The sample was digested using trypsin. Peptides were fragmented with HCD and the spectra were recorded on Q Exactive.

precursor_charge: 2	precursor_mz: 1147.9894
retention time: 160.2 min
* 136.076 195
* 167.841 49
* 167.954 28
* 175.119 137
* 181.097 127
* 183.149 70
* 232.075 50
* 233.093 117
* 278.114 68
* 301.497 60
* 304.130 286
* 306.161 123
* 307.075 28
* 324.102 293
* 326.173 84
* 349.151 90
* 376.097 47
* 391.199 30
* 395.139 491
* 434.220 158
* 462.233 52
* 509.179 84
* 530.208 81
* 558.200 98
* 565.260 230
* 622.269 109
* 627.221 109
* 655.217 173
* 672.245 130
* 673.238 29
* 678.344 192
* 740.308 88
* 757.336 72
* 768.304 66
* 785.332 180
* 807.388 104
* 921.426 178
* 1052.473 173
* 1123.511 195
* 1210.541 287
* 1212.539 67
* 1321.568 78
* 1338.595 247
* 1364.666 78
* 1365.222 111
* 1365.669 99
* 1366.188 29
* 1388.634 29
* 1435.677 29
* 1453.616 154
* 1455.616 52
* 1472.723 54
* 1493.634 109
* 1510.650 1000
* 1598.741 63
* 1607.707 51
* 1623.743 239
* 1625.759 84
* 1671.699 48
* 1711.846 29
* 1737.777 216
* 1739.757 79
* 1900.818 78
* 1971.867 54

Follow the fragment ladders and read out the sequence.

Neutral precursor mass: 2293.964 Da, from m/z 1147.9894 at charge 2+.

The y ions, taken from the C-terminus, build up from water plus a proton (19.018):
y1 175.119: +156.101 = R
y2 306.161: +131.042 = M
y3 434.220: +128.059 = Q
y4 565.260: +131.040 = M
y5 678.344: +113.084 = L/I
y6 807.388: +129.044 = E
y7 921.426: +114.038 = N
y8 1052.473: +131.047 = M
y9 1123.511: +71.038 = A
y10 1210.541: +87.030 = S
y11 1338.595: +128.054 = Q
y12 1453.616: +115.021 = D
y13 1510.650: +57.034 = G
y14 1623.743: +113.093 = L/I
y15 1737.777: +114.034 = N
y17 1971.867: +234.090 = a gap consistent with A + Y, or F + S
Remaining mass between the last y ion and MH+: 323.10 = a gap consistent with C(+57.02) + Y

b series, reading in from the N-terminus, initial value a proton (1.007):
b2 324.102: +323.095 = a gap consistent with C(+57.02) + Y
b3 395.139: +71.037 = A
b4 558.200: +163.061 = Y
b5 672.245: +114.045 = N
b6 785.332: +113.087 = L/I

Putting the steps together: [323.095 Da]AYNLGDQSAMNELMQMR. This is not a full sequence. Leu and Ile weigh the same, so both are written L.

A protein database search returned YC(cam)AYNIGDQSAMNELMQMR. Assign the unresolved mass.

YC(cam) weighs 323.094, for the gap of 323.095.
The peptide's calculated mass is 2293.959 Da.

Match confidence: 99%
Identified fragments: imm(Y) (136.076) | y1 (175.119) | int C(cam)A (232.075) | int YN (278.114) | y2 (306.161) | b2 (324.102) | int AYN (349.151) | int YNI (391.199) | b3 (395.139) | y3 (434.220) | int AYNI (462.233) | int C(cam)AYN (509.179) | a4 (530.208) | b4 (558.200) | y4 (565.260) | b5-NH3 (655.217) | b5 (672.245) | y5 (678.344) | a6 (757.336) | b6-NH3 (768.304) | b6 (785.332) | y6 (807.388) | y7 (921.426) | y8 (1052.473) | y9 (1123.511) | y10 (1210.541) | y11-NH3 (1321.568) | y11 (1338.595) | y12 (1453.616) | y13-NH3 (1493.634) | y13 (1510.650) | y14 (1623.743) | y15 (1737.777) | y17 (1971.867)